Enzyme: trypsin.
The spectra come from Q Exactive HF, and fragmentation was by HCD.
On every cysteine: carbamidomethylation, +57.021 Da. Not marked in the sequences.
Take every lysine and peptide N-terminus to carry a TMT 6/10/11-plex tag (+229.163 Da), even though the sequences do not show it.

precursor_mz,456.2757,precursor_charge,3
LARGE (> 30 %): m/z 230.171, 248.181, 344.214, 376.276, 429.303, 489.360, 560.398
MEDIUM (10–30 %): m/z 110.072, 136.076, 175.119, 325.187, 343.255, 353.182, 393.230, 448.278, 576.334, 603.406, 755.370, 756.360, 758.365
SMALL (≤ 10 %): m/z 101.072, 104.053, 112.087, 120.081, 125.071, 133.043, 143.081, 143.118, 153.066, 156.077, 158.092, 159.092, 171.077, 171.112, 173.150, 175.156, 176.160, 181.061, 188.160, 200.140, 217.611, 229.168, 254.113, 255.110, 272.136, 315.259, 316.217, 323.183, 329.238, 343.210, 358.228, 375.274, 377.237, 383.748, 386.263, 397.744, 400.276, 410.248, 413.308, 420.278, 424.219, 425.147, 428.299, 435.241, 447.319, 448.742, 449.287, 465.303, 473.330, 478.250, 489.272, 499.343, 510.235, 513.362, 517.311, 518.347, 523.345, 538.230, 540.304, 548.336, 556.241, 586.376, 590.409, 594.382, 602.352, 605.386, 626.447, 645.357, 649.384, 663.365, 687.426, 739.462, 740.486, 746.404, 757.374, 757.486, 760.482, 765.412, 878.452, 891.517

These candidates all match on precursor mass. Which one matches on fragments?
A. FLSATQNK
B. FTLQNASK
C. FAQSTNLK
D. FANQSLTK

Candidate C. Matched b and y ions per candidate: 2 for A, 2 for B, 8 for C and 4 for D.

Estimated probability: 99%
Marked peaks: 101.072 [imm. Q], 120.081 [imm. F], 230.171 [cleaved tag], 344.214 [y4-NH3 2+], 376.276 [y1], 377.237 [b1], 420.278 [a2], 448.278 [b2], 489.360 [y2], 548.336 [a3], 576.334 [b3], 586.376 [y3-NH3], 603.406 [y3], 645.357 [b4-H2O], 663.365 [b4], 687.426 [y4-NH3], 746.404 [b5-H2O], 878.452 [b6]